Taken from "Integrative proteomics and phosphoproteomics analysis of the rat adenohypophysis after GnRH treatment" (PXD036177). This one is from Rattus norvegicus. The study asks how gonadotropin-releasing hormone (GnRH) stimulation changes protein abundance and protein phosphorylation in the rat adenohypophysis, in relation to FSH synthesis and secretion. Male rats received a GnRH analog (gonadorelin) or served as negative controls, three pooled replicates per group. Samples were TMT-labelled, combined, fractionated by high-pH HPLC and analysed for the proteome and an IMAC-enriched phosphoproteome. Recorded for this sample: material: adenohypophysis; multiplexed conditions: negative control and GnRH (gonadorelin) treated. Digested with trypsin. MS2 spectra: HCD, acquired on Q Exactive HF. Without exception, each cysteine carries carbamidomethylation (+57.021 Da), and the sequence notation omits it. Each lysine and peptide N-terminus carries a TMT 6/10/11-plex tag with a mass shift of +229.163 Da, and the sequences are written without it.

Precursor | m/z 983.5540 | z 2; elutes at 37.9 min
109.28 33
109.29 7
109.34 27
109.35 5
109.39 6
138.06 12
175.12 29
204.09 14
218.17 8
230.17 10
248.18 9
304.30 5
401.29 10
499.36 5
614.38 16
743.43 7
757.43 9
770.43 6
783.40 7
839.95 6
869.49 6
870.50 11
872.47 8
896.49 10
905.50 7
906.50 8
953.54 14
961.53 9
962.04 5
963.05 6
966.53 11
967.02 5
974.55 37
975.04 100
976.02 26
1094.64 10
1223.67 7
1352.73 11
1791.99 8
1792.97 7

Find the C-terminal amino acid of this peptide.
Arginine, written R.

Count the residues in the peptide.
It contains 15 residues.

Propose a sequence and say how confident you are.
LRDEEVHTGLGELLR
Certainty: 0.99

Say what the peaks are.
175.12 y1+
401.29 y3+
1094.64 y10+
1223.67 y11+
1352.73 y12+
499.36 b2+
614.38 b3+
743.43 b4+
872.47 b5+
783.40 b12++
839.95 b13++
1791.99 b14+
896.49 b14++
953.54 b6-H2O+
974.55 precursor-H2O++
975.04 precursor-NH3++
230.17 cleaved tag

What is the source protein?
Serpin H1 (Serpinh1, A6I6G9), residues 101 to 115.